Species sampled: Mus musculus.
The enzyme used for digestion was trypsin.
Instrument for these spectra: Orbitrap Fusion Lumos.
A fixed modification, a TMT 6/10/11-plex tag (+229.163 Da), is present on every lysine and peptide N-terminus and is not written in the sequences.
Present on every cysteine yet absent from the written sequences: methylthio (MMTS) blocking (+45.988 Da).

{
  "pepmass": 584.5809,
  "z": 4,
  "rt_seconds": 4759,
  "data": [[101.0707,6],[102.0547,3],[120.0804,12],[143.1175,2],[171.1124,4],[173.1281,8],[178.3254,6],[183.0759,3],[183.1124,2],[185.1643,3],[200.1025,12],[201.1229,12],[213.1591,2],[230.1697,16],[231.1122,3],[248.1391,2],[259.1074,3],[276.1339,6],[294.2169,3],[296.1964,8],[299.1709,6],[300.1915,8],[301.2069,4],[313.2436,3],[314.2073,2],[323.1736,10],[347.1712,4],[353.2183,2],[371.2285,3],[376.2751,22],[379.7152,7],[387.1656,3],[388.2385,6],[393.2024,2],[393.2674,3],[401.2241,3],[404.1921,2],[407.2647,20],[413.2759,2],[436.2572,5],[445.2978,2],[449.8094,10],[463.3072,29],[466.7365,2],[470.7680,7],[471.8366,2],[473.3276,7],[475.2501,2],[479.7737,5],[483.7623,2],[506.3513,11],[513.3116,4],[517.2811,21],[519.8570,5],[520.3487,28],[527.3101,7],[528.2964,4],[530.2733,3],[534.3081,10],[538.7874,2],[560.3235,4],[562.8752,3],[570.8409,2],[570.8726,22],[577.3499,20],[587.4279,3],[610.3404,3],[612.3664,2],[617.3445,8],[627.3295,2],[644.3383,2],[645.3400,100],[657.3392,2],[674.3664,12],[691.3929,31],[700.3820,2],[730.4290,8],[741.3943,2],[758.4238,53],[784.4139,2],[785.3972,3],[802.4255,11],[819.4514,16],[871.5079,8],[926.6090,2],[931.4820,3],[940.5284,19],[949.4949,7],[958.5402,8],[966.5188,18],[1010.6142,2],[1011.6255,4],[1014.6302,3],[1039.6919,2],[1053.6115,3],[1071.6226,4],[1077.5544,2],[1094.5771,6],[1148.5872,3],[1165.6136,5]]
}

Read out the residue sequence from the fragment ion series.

The precursor at m/z 584.5809, charge 4+, has a neutral mass of 2334.294 Da.

y ions read from the C-terminal end; the starting point is water plus a proton (19.018):
y1 376.2751: +357.2573 = K(+229.16)
y2 463.3072: +87.0321 = S
y3 577.3499: +114.0427 = N
y4 691.3929: +114.0430 = N
y5 819.4514: +128.0585 = Q
y6 966.5188: +147.0674 = F
y7 1094.5771: +128.0583 = Q
y8 1165.6136: +71.0365 = A
Beyond the last y ion, up to the whole peptide (MH+): 1169.69 = residues left unassigned

The b series is read from the N-terminus and starts from a proton (1.007):
b1 301.2069: +300.1996 = A with the terminal +229.16
b2 388.2385: +87.0316 = S
b3 517.2811: +129.0426 = E
b4 645.3400: +128.0589 = Q
b5 758.4238: +113.0838 = L/I
b6 871.5079: +113.0841 = L/I
b7 958.5402: +87.0323 = S
b8 1071.6226: +113.0824 = L/I

From b 1071.6226, y 1165.6136 and the neutral mass: 99.07 = V

Record: peptide ASEQILSLVAQFQNNSK, matched; mass 2334.295 Da, calculated. Telling L from I takes more than these masses.

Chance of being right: 0.99
Assignments:
101.0707: imm(Q)
102.0547: imm(E)
120.0804: imm(F)
143.1175: internal VA-CO
171.1124: internal VA
173.1281: internal LS-CO
183.1124: internal LS-H2O
185.1643: internal LV-CO
200.1025: internal AQ
201.1229: internal LS
213.1591: internal LV
230.1697: intact tag
248.1391: internal QF-CO
276.1339: internal QF
296.1964: internal ILS-H2O
299.1709: internal VAQ
300.1915: internal SLV
301.2069: b1
314.2073: internal ILS
347.1712: internal AQF
371.2285: internal SLVA
376.2751: y1
388.2385: b2
401.2241: y5-H2O^2
404.1921: internal QFQ
413.2759: internal LSLV
445.2978: y2-H2O
463.3072: y2
475.2501: y6-NH3^2
483.7623: y6^2
517.2811: b3
538.7874: y7-H2O^2
560.3235: y3-NH3
577.3499: y3
617.3445: a4
627.3295: b4-H2O
645.3400: b4
674.3664: y4-NH3
691.3929: y4
730.4290: a5
741.3943: b5-NH3
758.4238: b5
802.4255: y5-NH3
819.4514: y5
871.5079: b6
940.5284: b7-H2O
949.4949: y6-NH3
958.5402: b7
966.5188: y6
1053.6115: b8-H2O
1071.6226: b8
1077.5544: y7-NH3
1094.5771: y7
1148.5872: y8-NH3
1165.6136: y8